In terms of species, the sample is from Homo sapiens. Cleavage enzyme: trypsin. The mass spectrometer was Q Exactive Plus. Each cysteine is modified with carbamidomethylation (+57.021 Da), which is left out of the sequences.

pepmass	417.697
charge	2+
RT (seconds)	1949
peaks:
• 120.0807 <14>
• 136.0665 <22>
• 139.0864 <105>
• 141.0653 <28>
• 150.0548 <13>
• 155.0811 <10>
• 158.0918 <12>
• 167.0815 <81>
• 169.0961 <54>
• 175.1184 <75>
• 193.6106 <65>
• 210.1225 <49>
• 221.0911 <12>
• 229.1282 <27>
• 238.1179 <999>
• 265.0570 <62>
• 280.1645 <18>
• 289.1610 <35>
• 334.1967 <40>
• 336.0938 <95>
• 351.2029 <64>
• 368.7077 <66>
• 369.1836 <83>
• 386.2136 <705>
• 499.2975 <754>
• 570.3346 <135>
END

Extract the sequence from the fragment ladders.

The 2+ precursor at m/z 417.697 corresponds to a neutral mass of 833.379 Da.

y series, C-terminal end first, starting from the mass of water plus a proton (19.018):
y1 175.1184: +156.1006 = R
y? 289.1610: +114.0426 = tentatively N, or G + G
y? 386.2136: +97.0526 = P
y? 499.2975: +113.0839 = L/I
y? 570.3346: +71.0371 = A
Remainder from the last y ion to MH+: 264.05 = an unassigned stretch

b series (read from the N-terminus; start 1.007, a proton):
b? 265.0570: +264.0497 = an unassigned stretch
b? 336.0938: +71.0368 = A

The steps fix [gap 264.0497]ALP[gap 114.0426]R, where a mass stands for residues that they leave open. L = Leu or Ile.

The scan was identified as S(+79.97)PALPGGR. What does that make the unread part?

- S(+79.97)P: calculated 264.051, observed 264.0497
- GG: calculated 114.043, observed 114.0426
Its calculated mass is 833.380 Da, and the precursor gives 833.379.

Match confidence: high, 99%
Annotated peaks:
175.1184,y1 +R
289.1610,y3 +GG
386.2136,y4 +P
193.6106,y4²⁺
499.2975,y5 +L
570.3346,y6 +A
334.1967,y7²⁺ +P
265.0570,b2 +S(+79.97)P
336.0938,b3 +A
158.0918,y1-NH3
369.1836,y4-NH3
167.0815,b2-H3PO4
238.1179,b3-H3PO4
351.2029,b4-H3PO4
368.7077,p-H3PO4²⁺
155.0811,internal PG
169.0961,internal PA